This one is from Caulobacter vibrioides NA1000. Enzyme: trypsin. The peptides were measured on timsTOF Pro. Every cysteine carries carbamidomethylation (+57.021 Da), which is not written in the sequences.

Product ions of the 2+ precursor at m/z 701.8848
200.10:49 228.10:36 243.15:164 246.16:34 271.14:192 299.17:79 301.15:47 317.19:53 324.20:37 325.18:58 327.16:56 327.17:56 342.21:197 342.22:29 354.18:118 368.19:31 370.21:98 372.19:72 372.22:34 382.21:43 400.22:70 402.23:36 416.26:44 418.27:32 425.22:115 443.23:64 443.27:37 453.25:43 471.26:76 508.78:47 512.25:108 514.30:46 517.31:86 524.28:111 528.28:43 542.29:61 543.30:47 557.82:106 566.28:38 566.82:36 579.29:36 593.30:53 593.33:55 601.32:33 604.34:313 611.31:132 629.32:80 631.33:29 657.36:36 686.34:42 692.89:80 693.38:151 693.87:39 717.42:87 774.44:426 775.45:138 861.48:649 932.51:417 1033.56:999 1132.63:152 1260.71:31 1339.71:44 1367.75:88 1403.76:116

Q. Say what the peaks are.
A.
y2 +AR: 246.16
y3 +A: 317.19
y4 +V: 416.26
y5 +T: 517.31
y6 +S: 604.34
y7 +I: 717.42
y8 +G: 774.44
y9 +S: 861.48
y10 +A: 932.51
y11 +T: 1033.56
y12 +V: 1132.63
y12^2: 566.82
y14 +GA: 1260.71
b3 +AAG: 200.10
b4 +A: 271.14
b5 +V: 370.21
b6 +T: 471.26
b7 +A: 542.29
b8 +S: 629.32
b9 +G: 686.34
y11-NH3^2: 508.78
y12-H2O^2: 557.82
y13-H2O^2: 593.33
y15-H2O^2: 657.36
b6-H2O: 453.25
b7-H2O: 524.28
b8-H2O: 611.31
a4: 243.15
a5: 342.21
a7: 514.30
precursor-H2O^2: 692.89
precursor-NH3^2: 693.38
AGAV internal: 299.17

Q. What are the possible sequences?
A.
* AAGAVTASGISTVAAR - almost certain

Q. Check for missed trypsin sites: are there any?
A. There are none.

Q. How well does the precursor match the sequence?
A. The m/z should be 701.8861 in theory, so the error is -1.8 ppm.

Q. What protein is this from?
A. Polar localization protein TipN (tipN, A0A0H3C899), residues 658 to 673.